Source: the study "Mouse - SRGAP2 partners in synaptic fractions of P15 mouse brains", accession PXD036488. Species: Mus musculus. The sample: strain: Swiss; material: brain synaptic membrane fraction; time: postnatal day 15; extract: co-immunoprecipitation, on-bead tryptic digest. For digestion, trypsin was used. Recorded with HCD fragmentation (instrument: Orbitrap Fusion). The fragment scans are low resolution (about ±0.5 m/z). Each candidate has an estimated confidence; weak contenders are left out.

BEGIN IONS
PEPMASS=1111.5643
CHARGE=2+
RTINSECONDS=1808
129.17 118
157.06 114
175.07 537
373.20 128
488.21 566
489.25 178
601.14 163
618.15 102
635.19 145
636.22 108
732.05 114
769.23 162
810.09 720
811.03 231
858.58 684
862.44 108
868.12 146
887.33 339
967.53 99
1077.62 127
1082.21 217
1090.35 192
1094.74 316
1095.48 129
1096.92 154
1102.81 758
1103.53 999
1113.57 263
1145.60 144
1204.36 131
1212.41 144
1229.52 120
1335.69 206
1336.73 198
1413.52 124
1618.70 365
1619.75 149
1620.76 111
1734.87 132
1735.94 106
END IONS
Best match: SREDLSAQPVQTKFPAYER 0.90
Modified residues: none
Monoisotopic mass: 2221.1127 Da
Intensity explained: 49%
Bond coverage: 6 of 18
Protein: Tight junction protein 1 (Tjp1, P39447)
Location: 617-635
What each peak is: 175.07 -> y1 +R, 635.19 -> y5, 1335.69 -> y11, 1734.87 -> y15, 868.12 -> y15^2, 373.20 -> b3 +SRE, 488.21 -> b4 +D, 601.14 -> b5 +L, 887.33 -> b8 +SAQ, 157.06 -> y1-18, 618.15 -> y5-17, 1102.81 -> prec-18^2, 1103.53 -> prec-17^2, 489.25 -> b4+i, 1336.73 -> y11+i, 1735.94 -> y15+i